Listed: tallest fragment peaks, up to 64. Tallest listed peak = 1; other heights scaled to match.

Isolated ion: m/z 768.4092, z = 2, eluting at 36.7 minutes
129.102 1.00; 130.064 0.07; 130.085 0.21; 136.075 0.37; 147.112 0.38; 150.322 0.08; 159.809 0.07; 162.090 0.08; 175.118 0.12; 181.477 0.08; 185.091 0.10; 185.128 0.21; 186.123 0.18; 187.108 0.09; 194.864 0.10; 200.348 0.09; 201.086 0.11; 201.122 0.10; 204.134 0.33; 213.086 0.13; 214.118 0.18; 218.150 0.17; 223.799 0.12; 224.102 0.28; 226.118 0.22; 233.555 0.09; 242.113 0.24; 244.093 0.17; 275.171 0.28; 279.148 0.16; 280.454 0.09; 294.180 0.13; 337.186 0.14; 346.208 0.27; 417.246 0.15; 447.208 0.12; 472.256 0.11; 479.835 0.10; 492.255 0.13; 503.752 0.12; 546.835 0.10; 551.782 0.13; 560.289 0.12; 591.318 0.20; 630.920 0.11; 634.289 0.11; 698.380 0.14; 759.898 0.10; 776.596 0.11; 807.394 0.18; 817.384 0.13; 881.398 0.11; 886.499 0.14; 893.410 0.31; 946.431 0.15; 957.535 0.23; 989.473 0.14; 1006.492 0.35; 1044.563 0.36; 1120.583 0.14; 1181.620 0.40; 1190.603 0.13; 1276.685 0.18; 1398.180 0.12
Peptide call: (+26.02)-NTLHSANELLAAAGK [moderate]
Observed mass: 1534.804 Da
Identified fragments:
m/z 129.102: y1-H2O
m/z 130.085: y1-NH3
m/z 147.112: y1
m/z 185.128: internal LA
m/z 186.123: y2-H2O
m/z 187.108: y2-NH3
m/z 204.134: y2
m/z 214.118: a2
m/z 224.102: b2-H2O
m/z 242.113: b2
m/z 244.093: internal NE
m/z 275.171: y3
m/z 337.186: b3-H2O
m/z 346.208: y4
m/z 417.246: y5
m/z 447.208: b8²⁺
m/z 492.255: b4
m/z 503.752: b9²⁺
m/z 551.782: b10-NH3²⁺
m/z 560.289: b10²⁺
m/z 591.318: y12²⁺
m/z 698.380: y14²⁺
m/z 759.898: precursor-NH3²⁺
m/z 886.499: y9
m/z 893.410: b8
m/z 957.535: y10
m/z 989.473: b9-NH3
m/z 1006.492: b9
m/z 1044.563: y11
m/z 1181.620: y12
m/z 1190.603: b11
m/z 1276.685: y13-H2O

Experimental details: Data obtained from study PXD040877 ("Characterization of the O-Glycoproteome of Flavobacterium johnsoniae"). The analysed material came from Flavobacterium johnsoniae UW101. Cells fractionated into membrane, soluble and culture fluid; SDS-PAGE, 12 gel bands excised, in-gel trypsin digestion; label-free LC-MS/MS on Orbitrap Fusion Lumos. Conditions of this sample: strain: UW101; extract: SDS-PAGE gel bands, trypsin digest. Proteolytic enzyme: trypsin. MS/MS acquired on Orbitrap Fusion Lumos.